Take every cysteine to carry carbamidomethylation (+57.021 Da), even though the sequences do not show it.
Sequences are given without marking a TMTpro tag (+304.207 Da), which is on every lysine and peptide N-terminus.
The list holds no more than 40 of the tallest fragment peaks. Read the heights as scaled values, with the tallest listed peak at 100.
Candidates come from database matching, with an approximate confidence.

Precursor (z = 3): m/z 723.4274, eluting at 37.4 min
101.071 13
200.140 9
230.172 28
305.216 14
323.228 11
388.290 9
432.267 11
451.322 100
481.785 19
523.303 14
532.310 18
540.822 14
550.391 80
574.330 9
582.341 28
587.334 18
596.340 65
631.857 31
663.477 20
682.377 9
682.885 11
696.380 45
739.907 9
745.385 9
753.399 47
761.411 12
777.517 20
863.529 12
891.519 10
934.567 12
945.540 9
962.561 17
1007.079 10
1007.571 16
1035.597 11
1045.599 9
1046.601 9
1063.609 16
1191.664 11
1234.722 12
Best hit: RTESIATQAENLVK
Reliability: secure
Other possibilities: none close
Mods: only the fixed ones
Calculated monoisotopic mass: 2167.2458 Da
Precursor error: +6.7 ppm
Share of listed intensity explained: 75%
Observed mass: 2167.260 Da
Order not fixed by the main ion series: R1-I5
Annotation: 451.322 y1+ +K, 550.391 y2+ +V, 663.477 y3+ +L, 777.517 y4+ +N, 891.519 b5+, 962.561 b6+ +A, 481.785 b6++, 1063.609 b7+ +T, 532.310 b7++, 1191.664 b8+ +Q, 596.340 b8++, 631.857 b9++ +A, 696.380 b10++ +E, 753.399 b11++ +N, 761.411 b4-NH3+, 945.540 b6-NH3+, 1045.599 b7-H2O+, 523.303 b7-H2O++, 587.334 b8-H2O++, 863.529 a5+, 934.567 a6+, 101.071 Q immonium, 305.216 whole tag, 1046.601 b7-H2O+ M+1

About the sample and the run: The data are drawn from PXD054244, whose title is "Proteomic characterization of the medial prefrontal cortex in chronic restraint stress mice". The analysed material came from Mus musculus. Sample conditions: material: medial prefrontal cortex. Digested with trypsin. Mass spectrometer: Orbitrap Fusion Lumos.